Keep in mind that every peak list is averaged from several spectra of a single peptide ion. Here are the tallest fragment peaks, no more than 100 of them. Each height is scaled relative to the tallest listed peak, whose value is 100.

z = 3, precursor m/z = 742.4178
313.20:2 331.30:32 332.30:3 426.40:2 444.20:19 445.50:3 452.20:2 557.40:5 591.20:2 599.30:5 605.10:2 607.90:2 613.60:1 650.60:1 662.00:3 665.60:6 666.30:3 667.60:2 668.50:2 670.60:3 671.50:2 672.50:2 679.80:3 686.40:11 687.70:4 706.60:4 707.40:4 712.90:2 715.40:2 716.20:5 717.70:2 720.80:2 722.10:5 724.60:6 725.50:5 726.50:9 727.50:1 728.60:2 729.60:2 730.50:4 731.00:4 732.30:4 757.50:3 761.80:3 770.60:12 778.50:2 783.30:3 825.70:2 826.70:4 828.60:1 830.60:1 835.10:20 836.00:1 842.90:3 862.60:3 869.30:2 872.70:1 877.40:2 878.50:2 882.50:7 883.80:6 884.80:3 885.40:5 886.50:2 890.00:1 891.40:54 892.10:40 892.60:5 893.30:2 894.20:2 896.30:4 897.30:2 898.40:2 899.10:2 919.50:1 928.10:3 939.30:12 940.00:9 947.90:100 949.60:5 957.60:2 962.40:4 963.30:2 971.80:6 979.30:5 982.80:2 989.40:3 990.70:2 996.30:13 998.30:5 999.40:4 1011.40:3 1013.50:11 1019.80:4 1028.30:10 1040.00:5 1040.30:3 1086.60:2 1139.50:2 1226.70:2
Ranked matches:
* AVLSAVELLDKSNQAELLPSK [confident]
Modifications: none; Elemental formula: C98H169N25O33; Calculated mass: 2224.2315 Da
Labelled peaks:
y3	331.30
y4	444.20
y5	557.40
y12 2+	665.60
y6	686.40
y13 2+	722.10
y7	757.50
b15 2+	770.60
b16 2+	835.10
y8	885.40
y8 13C	886.50
b17 2+	891.40
y17 2+	928.10
b18-H2O 2+	939.30
b18 2+	947.90
b19 2+	996.30
y19 2+	1028.30
b12	1226.70

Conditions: The sample originates from Rattus norvegicus. Fragmentation was carried out by CID. The fragment scans are low resolution (about ±0.5 m/z).